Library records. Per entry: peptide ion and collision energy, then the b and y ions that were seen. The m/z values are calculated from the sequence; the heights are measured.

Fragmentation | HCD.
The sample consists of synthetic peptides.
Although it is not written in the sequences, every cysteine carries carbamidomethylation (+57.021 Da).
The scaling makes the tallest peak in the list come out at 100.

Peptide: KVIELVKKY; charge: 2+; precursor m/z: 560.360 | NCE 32
182.081 32 y1
228.171 62 b2
310.176 76 y2
341.255 25 b3
438.271 67 y3
446.779 9 y7++
469.823 45 b8++
496.313 4 y8++
537.340 19 y4
583.381 31 b5
650.424 25 y5
682.450 43 b6
779.466 31 y6
810.545 40 b7
892.550 100 y7
991.619 34 y8

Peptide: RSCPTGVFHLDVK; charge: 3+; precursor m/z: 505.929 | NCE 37
147.113 78 y1
202.589 10 b3++
244.140 9 b2
246.181 100 y2
251.116 2 b4++
301.639 9 b5++
306.179 9 y5++
330.150 4 b6++
361.208 17 y3
379.684 2 b7++
379.713 3 y6++
404.171 87 b3
429.248 1 y7++
453.219 1 b8++
457.758 1 y8++
474.292 22 y4
521.748 20 b9++
578.290 4 b10++
602.271 7 b5
611.351 20 y5
635.803 32 b11++
659.293 63 b6
685.338 1 b12++
758.361 36 b7
857.488 1 y7
905.430 50 b8
914.509 5 y8
1015.557 2 y9
1042.489 2 b9

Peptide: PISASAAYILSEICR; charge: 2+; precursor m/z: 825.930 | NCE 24
175.119 15 y1
211.144 71 b2
298.176 28 b3
335.150 18 y2
369.213 29 b4
448.234 18 y3
456.245 29 b5
527.282 37 b6
577.276 22 y4
598.311 47 y10++
598.320 47 b7
664.308 83 y5
761.383 43 b8
777.392 86 y6
777.403 86 y14++
874.467 32 b9
890.476 74 y7
987.551 24 b10
1053.540 88 y8
1124.577 95 y9
1195.614 49 y10
1282.646 42 y11
1353.683 31 y12
1440.715 100 y13

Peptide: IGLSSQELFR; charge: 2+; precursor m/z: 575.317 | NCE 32
171.113 27 b2
175.119 9 y1
284.197 7 b3
322.187 9 y2
346.690 1 y5++
371.229 3 b4
390.206 2 y6++
433.722 2 y7++
435.271 10 y3
490.264 2 y8++
518.775 1 y9++
564.314 15 y4
586.320 1 b6
692.373 16 y5
715.362 1 b7
779.405 46 y6
866.437 100 y7
979.521 18 y8
1036.542 71 y9

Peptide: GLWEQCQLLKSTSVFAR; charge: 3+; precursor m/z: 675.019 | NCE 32
171.113 13 b2
175.119 11 y1
246.156 5 y2
357.192 13 b3
393.224 13 y3
448.253 14 y8++
486.235 6 b4
492.293 9 y4
504.795 7 y9++
561.338 6 y10++
579.325 28 y5
614.293 1 b5
625.367 6 y11++
680.373 19 y6
705.382 42 y12++
767.405 79 y7
769.411 61 y13++
815.917 4 b14++
833.933 100 y14++
895.500 42 y8
926.972 60 y15++
1008.584 30 y9
1121.668 13 y10
1249.726 7 y11
1409.757 3 y12

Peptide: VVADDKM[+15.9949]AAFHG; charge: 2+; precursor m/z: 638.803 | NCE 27
199.144 55 b2
213.098 50 y2
270.181 12 b3
360.167 13 y3
446.703 11 y8++
500.235 11 b5
502.241 12 y5
504.216 9 y9++
539.735 100 y10++
589.269 42 y11++
601.287 17 b11++
649.276 14 y6
777.371 13 y7
892.398 13 y8
1007.425 26 y9
1064.508 28 b10
1078.462 82 y10

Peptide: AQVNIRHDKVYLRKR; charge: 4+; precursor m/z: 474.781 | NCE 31
175.119 5 y1
200.103 12 b2
286.703 1 y4++
299.171 1 b3
303.214 1 y2
341.703 1 b6++
359.889 1 y8+++
368.235 1 y5++
405.575 1 y9+++
413.214 1 b4
417.769 1 y6++
457.609 2 y10+++
467.746 1 b8++
481.817 12 y7++
495.304 3 y11+++
526.298 1 b5
533.318 23 y12+++
539.330 2 y8++
566.341 100 y13+++
572.399 1 y4
574.669 1 b14+++
607.859 2 y9++
609.027 19 y14+++
682.399 1 b6
799.474 1 y12++

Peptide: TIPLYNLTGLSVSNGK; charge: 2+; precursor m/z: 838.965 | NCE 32
147.113 10 y1
204.134 16 y2
215.139 21 b2
312.192 7 b3
318.177 18 y3
405.209 50 y4
425.276 2 b4
504.278 20 y5
591.310 47 y6
702.382 10 b6
704.394 14 y7
731.899 71 y14++
761.415 72 y8
788.441 2 y15++
862.463 100 y9
975.547 38 y10
1089.590 57 y11
1252.653 71 y12
1365.737 15 y13
1462.790 31 y14

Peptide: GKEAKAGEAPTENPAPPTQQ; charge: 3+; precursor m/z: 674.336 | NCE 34
147.076 56 y1
186.124 11 b2
275.135 9 y2
315.166 5 b3
376.183 3 y3
386.203 9 b4
421.722 2 b9++
470.248 4 b10++
473.235 15 y4
514.298 5 b5
520.772 3 b11++
570.288 100 y5
641.325 2 y6
642.315 23 b13++
690.841 5 b14++
726.360 11 b15++
738.378 3 y7
771.400 6 b8
774.886 1 b16++
823.413 1 b17++
842.437 21 b9
852.421 1 y8
853.921 1 y17++
937.966 1 b19++
939.489 5 b10
1040.537 2 b11
1169.580 6 b12
1283.623 9 b13
1380.675 1 b14
1451.713 14 b15

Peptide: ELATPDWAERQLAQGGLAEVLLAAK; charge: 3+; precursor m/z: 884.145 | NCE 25
145.097 2 y3++
147.113 2 y1
218.150 3 y2
243.134 14 b2
289.187 4 y3
314.171 13 b3
402.271 4 y4
415.219 20 b4
585.348 3 y12++
649.312 3 b11++
705.854 5 b12++
741.373 6 b13++
743.466 7 y7
805.402 3 b14++
814.503 14 y8
819.489 3 y16++
862.424 3 b16++
918.966 3 b17++
919.528 11 y18++
984.609 7 y10
1012.568 9 y19++
1041.630 16 y11
1070.081 3 y20++
1118.608 100 y21++
1169.132 15 y22++
1204.650 21 y23++
1240.726 8 y13
1481.738 3 b13

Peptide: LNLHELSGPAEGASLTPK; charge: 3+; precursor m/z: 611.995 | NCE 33
147.113 43 y1
228.134 17 b2
244.166 100 y2
341.218 10 b3
345.213 42 y3
432.732 6 b8++
478.277 14 b4
481.259 18 b9++
485.764 18 y10++
545.329 24 y5
607.320 34 b5
616.366 19 y6
673.388 85 y7
720.404 18 b6
802.430 58 y8
807.436 15 b7
864.457 67 b8
873.468 33 y9
970.520 9 y10
1032.547 17 b10

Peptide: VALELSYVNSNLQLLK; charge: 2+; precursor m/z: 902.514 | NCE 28
147.113 22 y1
171.113 23 b2
260.197 12 y2
284.197 28 b3
373.281 10 y3
413.239 43 b4
526.324 15 b5
613.356 16 b6
815.499 16 y7
929.541 71 y8
1028.610 63 y9
1191.673 52 y10
1278.705 100 y11
1391.789 50 y12
1520.832 16 y13